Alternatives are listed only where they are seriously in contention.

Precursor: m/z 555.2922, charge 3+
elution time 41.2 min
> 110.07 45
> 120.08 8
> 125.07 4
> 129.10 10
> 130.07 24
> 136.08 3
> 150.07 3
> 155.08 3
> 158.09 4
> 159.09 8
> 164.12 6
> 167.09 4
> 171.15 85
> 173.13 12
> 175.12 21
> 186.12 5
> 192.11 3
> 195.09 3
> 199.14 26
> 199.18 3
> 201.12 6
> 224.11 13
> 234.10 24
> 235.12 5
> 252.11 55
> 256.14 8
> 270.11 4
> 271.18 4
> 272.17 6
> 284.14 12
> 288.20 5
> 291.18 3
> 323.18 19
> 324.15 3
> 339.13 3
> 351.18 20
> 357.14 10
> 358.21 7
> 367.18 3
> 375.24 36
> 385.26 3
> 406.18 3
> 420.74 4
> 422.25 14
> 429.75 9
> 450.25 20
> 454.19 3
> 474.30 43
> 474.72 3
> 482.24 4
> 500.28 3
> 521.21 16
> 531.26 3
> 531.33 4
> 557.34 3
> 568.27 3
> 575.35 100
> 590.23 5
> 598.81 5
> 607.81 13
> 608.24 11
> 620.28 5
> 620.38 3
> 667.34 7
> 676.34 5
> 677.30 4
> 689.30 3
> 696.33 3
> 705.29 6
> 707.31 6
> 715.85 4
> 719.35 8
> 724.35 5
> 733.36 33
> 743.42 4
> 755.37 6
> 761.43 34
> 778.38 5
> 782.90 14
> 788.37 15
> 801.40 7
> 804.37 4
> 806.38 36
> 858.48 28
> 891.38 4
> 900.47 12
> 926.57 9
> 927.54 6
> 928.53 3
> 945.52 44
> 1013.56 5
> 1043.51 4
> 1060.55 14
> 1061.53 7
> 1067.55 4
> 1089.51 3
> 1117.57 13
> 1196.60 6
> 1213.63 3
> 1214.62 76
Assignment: VVGGHPGN(deam)SPWTVSLR [secure]
Mods: deamidation on N8; Calculated mass: 1662.8478 Da; Precursor error: +4.2 ppm; Intensity explained: 76%; Species: Homo sapiens; Neutral mass: 1662.855 Da
Fragment matches:
110.07  immonium H
155.08  internal PG
158.09  y1-NH3
159.09  immonium W
167.09  internal GH-CO
171.15  a2
173.13  internal TV-CO
175.12  y1
195.09  internal GH
199.14  b2
201.12  internal TV
235.12  internal HP
252.11  internal GGH
256.14  internal PW-CO
270.11  internal PGN(deam)
271.18  y2-NH3
284.14  internal PW
288.20  y2
351.18  internal VGGH
357.14  internal PGN(deam)S
358.21  y3-NH3
375.24  y3
420.74  y7-H2O++
422.25  a5
429.75  y7++
450.25  b5
454.19  internal PGN(deam)SP
474.30  y4
557.34  y5-H2O
575.35  y5
598.81  y11-H2O++
607.81  y11++
667.34  y12-H2O++
676.34  y12++
719.35  b8
724.35  y14-H2O++
733.36  y14++
743.42  y6-H2O
761.43  y6
778.38  a9
782.90  y15++
788.37  b9-H2O
806.38  b9
858.48  y7
945.52  y8
1043.51  y9-NH3
1060.55  y9
1089.51  b11
1117.57  y10
1196.60  y11-H2O
1214.62  y11

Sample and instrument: The sample was obtained from Homo sapiens. Protein digestion was performed with trypsin. Fragmentation type: HCD.